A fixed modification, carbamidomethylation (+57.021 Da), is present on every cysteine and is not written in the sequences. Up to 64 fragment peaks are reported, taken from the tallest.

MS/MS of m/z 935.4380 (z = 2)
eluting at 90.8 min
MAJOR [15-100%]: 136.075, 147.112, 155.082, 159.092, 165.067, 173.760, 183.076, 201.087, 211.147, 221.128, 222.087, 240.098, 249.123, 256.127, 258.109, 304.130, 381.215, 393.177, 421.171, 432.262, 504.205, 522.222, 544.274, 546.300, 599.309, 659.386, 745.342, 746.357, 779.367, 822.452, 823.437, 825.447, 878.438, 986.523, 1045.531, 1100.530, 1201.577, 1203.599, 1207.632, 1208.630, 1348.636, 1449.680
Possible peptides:
* [Acetyl]-ASGYTFTDYYINWVK: 0.85
Monoisotopic mass: 1868.8621 Da | Error: -0.4 ppm | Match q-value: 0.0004 | Observed mass: 1868.861 Da | Residues the ladder does not order: A1-S2, D8-Y9, W13-V14
Labelled peaks:
immonium Y	136.08
y(1)	147.11
immonium W	159.09
b(2)-H2O	183.08
b(2)	201.09
internal-TF-CO	221.13
b(3)-H2O	240.10
internal-TF	249.12
b(3)	258.11
a(4)	393.18
b(4)	421.17
y(3)	432.26
b(5)-H2O	504.21
b(5)	522.22
y(4)	546.30
y(5)	659.39
y(6)	822.45
y(8)	1100.53
y(9)	1201.58
y(10)	1348.64
y(11)	1449.68

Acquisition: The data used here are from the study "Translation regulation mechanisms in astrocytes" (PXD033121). Sample source (organism): Mus musculus. Protein cleavage by trypsin. Tandem mass spectra were obtained on Q Exactive HF by means of HCD fragmentation.